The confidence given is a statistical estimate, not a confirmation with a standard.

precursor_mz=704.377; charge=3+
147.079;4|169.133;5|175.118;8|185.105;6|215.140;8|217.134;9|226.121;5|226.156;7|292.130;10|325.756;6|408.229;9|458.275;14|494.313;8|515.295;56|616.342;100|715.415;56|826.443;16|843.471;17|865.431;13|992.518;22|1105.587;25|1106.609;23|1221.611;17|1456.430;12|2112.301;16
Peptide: FPGVLVYSEIYQVTGPVSR, fairly confident
Mods: none
Molecular formula: C99H151N23O28
Theoretical neutral mass: 2110.1099 Da
Matched intensity: 71%
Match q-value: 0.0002
Source protein: Carboxymethylenebutenolidase (CAALFM_C102780WA, Q5AI87)
Residues: 18-36
Measured neutral mass: 2110.109 Da
Order taken from the database: F1-E9, P16-S18
Identified fragments: y6 616.34; y7 715.42; y5 515.30; b10 1105.59; b9 992.52; y8 843.47; y8-NH3 826.44; y4 458.28; YQ internal 292.13; a2 217.13; y1 175.12

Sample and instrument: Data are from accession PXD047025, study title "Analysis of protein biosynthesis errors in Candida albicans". The sample was taken from Candida albicans. Glass-bead lysis, then 12% SDS-PAGE with 8 gel fractions per lane and in-gel tryptic digestion. C18 nanoLC with a 92 min gradient on a Q Exactive, DDA top-10 HCD. Reinjections used exclusion lists of the most abundant peptides. Conditions of this sample: strain: T0; genotype: wild type; material: cells; medium: YPD; time: exponential phase (OD 1.0-1.5). The digestion used trypsin. For these measurements the instrument was Q Exactive.